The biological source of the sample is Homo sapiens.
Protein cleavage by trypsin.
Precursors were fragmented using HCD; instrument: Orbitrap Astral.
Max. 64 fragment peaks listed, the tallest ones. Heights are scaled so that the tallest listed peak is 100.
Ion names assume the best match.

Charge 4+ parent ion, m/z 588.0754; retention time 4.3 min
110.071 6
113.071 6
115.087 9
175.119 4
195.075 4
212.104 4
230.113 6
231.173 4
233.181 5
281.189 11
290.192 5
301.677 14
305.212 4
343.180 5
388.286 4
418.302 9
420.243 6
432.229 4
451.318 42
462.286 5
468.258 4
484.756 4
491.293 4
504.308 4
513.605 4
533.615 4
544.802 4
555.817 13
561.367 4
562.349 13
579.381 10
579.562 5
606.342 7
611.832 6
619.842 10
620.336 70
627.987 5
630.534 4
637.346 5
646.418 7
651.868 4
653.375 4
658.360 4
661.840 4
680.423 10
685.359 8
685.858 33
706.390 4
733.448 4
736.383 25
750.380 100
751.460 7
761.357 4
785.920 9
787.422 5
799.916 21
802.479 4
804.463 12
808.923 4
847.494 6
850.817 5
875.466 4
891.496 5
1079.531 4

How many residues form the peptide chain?
12 residues long.

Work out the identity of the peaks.
451.318 y1 +K(+304.21), 579.381 y2 +Q, 290.192 y2++, 680.423 y3 +T, 751.460 y4 +A, 420.243 b1 +(+304.21)-D, 491.293 b3++ +K(+304.21)E, 555.817 b4++ +E, 620.336 b5++ +E, 685.858 b6++ +M, 750.380 b7++ +E, 799.916 b8++ +V, 561.367 y2-H2O, 562.349 y2-NH3, 733.448 y4-H2O, 611.832 b5-NH3++, 212.104 int TQ-H2O, 230.113 int TQ, 305.212 tag ion

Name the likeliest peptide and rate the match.
(+304.21)-DK(+304.21)EEEMEVATQK(+304.21) (0.99)

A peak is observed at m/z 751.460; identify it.
m/z 751.460, ion y4, the last 4 residues (ATQK), charge 1+.

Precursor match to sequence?
The expected m/z is 588.0752, making the error +0.4 ppm.

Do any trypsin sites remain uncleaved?
Cleavage did not occur after K2; the total is 1.